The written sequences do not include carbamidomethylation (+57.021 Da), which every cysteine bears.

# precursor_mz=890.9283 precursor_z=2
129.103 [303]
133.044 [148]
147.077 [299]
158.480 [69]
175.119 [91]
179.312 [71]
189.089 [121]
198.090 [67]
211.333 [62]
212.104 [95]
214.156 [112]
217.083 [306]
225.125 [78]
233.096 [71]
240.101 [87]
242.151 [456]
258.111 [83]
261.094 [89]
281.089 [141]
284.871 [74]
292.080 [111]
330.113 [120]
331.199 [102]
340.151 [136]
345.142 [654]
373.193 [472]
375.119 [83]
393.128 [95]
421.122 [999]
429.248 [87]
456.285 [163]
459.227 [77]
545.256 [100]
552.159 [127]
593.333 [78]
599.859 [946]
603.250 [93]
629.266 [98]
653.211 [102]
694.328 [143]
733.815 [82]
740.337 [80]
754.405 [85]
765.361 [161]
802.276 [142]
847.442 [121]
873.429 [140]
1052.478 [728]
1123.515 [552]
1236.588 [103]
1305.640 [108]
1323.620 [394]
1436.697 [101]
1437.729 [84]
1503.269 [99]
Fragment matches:
* 694.33 = y(7)
* 765.36 = y(8) +A
* 1052.48 = y(11) +GTE
* 1123.52 = y(12) +A
* 1236.59 = y(13) +L
* 1323.62 = y(14) +S
* 1436.70 = y(15) +I
* 217.08 = b(2) +SE
* 345.14 = b(3) +Q
* 545.26 = b(5) +IS
* 129.10 = y(1)-H2O
* 189.09 = a(2)
* 242.15 = int. LAG
Possible sequences:
  SEQISLAGTEASGTGNMK [0.90]
Monoisotopic mass: 1779.8309 Da; Precursor mass error: +6.3 ppm; Order not fixed by the main ion series: S1-E2, G8-E10, S12-K18

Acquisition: Biological source: Nematostella vectensis. The proteins underwent trypsin digestion. Acquired on Q Exactive with HCD.